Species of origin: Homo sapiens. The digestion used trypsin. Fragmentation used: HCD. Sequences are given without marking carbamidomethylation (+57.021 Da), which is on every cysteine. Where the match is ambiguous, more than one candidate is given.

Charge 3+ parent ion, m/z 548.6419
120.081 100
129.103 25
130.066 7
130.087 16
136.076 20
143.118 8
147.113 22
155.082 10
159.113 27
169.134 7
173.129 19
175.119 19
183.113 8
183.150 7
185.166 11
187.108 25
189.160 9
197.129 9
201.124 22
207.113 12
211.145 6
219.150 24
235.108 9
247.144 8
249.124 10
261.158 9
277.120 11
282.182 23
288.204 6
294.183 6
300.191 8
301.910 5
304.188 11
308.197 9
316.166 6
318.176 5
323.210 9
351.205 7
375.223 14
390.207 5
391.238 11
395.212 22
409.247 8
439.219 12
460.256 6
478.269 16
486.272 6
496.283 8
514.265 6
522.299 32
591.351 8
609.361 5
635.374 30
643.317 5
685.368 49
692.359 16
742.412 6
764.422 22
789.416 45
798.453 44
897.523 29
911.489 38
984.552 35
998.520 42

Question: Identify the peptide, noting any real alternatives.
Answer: VFPPLTSLPGPVYEK
Confidence in the match: 99%
Other contenders: none

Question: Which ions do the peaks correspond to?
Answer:
ion	m/z
F immonium	120.081
y7	789.416
y1-H2O	129.103
a2	219.150
y1	147.113
y7 2+	395.212
Y immonium	136.076
y1-NH3	130.087
y6	692.359
y3	439.219
int PPL	308.197
b2	247.144
int PPLT	409.247
int PGPV	351.205
y2-NH3 2+	130.066
b7	742.412
int PGPVY	514.265
y5 2+	318.176
int PPLTSL	609.361

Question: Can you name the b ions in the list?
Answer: b2 and b7.